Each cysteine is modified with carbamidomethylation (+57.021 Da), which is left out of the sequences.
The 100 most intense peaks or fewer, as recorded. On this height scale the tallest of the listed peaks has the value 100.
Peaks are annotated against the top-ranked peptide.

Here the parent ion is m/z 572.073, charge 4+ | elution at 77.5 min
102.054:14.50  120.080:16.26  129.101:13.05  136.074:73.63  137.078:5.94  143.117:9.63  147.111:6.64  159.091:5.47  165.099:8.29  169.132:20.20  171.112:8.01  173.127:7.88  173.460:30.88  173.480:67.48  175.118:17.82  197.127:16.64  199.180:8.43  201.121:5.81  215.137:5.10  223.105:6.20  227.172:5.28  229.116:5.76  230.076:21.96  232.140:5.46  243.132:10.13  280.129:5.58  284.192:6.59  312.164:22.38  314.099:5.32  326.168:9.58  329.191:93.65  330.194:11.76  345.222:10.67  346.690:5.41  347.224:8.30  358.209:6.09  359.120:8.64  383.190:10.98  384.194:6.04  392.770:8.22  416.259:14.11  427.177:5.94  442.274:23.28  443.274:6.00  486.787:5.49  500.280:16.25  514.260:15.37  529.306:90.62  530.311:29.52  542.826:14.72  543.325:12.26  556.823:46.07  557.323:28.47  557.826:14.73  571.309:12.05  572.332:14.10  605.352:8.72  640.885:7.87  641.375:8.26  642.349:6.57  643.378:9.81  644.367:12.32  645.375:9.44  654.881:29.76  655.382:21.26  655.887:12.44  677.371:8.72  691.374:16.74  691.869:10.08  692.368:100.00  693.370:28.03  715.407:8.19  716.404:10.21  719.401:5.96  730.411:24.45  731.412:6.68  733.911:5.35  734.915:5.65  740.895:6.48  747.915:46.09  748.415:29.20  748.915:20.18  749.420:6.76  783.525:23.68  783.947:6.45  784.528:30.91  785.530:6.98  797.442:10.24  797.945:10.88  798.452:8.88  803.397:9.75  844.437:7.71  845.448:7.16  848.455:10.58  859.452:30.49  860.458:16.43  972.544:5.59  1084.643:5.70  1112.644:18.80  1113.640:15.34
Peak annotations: [(175.118, "y1"), (232.140, "y2"), (329.191, "y3"), (165.099, "y3²⁺"), (442.274, "y4"), (529.306, "y5"), (692.368, "y6"), (346.690, "y6²⁺"), (848.455, "y8"), (514.260, "b4"), (642.349, "b5"), (500.280, "b8²⁺"), (1112.644, "b9"), (556.823, "b9²⁺"), (605.352, "b10²⁺"), (654.881, "b11²⁺"), (719.401, "b12²⁺"), (747.915, "b13²⁺"), (797.442, "b14²⁺"), (312.164, "y3-NH3"), (1084.643, "a9"), (169.132, "int(PV-CO)"), (173.127, "int(SI-CO)"), (197.127, "int(PV)"), (199.180, "int(LL-CO)"), (201.121, "int(SI)"), (215.137, "int(EL-CO)"), (227.172, "int(LL)"), (229.116, "int(LD)"), (243.132, "int(EL)"), (326.168, "int(PVE)"), (358.209, "int(PFL)"), (383.190, "int(PVEG)"), (102.054, "immonium E"), (120.080, "immonium F"), (136.074, "immonium Y"), (137.078, "immonium Y iso1"), (330.194, "y3 iso1"), (384.194, "int(PVEG) iso1"), (443.274, "y4 iso1"), (530.311, "y5 iso1"), (557.323, "b9²⁺ iso1"), (557.826, "b9²⁺ iso2"), (655.382, "b11²⁺ iso1"), (655.887, "b11²⁺ iso2"), (693.370, "y6 iso1"), (748.415, "b13²⁺ iso1"), (748.915, "b13²⁺ iso2"), (749.420, "b13²⁺ iso3"), (797.945, "b14²⁺ iso1"), (798.452, "b14²⁺ iso2"), (1113.640, "b9 iso1")]
Suggested sequence: RELDKPFLLPVEGVYSIPGR, probability 0.99
Modified residues: none
Chemical formula: C106H169N27O29
Monoisotopic mass: 2284.2580 Da
Share of listed intensity explained: 64%
Protein match: Elongation factor Tu (ROHU_003787, A0A498NTL2)
Position in protein: 247-266
Precursor neutral mass: 2284.263 Da

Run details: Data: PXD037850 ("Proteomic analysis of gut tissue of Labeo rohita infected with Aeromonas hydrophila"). The origin of the sample is Labeo rohita. Recorded for this sample: material: intestine tissue; treatment: vehicle (PBS injection); time: 48 hours post infection. The proteins underwent trypsin digestion. The peptide ions were fragmented by HCD; the mass spectrometer was Orbitrap Fusion.